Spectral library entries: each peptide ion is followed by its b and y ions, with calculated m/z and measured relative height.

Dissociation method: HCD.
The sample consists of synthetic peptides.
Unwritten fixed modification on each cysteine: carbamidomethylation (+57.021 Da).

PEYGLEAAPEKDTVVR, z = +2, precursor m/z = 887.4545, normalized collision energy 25
"943.521","100" <y8>;
"774.407","65" <y14 2+>;
"831.388","57" <b8>;
"1085.595","45" <y10>;
"1014.558","42" <y9>;
"760.351","33" <b7>;
"474.303","28" <y4>;
"560.271","27" <b5>;
"689.314","27" <b6>;
"1214.638","26" <y11>;
"175.119","20" <y1>;
"692.875","17" <y13 2+>;
"1300.606","16" <b12>;
"838.928","9" <y15 2+>;
"227.103","8" <b2>;
"390.166","7" <b3>;
"447.187","6" <b4>

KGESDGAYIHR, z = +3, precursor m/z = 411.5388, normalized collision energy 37
"175.119","100" <y1>;
"312.178","78" <y2>;
"425.262","72" <y3>;
"588.325","45" <y4>;
"716.384","17" <y6>;
"645.284","15" <b7>;
"574.247","12" <b6>;
"156.593","9" <y2 2+>;
"659.362","9" <y5>;
"402.198","7" <b4>;
"294.666","6" <y4 2+>;
"517.225","6" <b5>;
"831.411","6" <y7>;
"315.166","5" <b3>;
"918.443","5" <y8>;
"186.124","4" <b2>;
"213.135","4" <y3 2+>;
"330.185","2" <y5 2+>;
"358.696","2" <y6 2+>;
"416.209","2" <y7 2+>;
"808.347","2" <b8>

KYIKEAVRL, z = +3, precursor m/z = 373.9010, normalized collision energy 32
"587.351","100" <y5>;
"458.309","93" <y4>;
"715.446","83" <y6>;
"387.271","29" <y3>;
"358.227","25" <y6 2+>;
"288.203","18" <y2>;
"405.250","10" <b3>;
"828.530","10" <y7>;
"496.300","9" <y8 2+>;
"292.166","8" <b2>;
"132.102","5" <y1>;
"414.769","5" <y7 2+>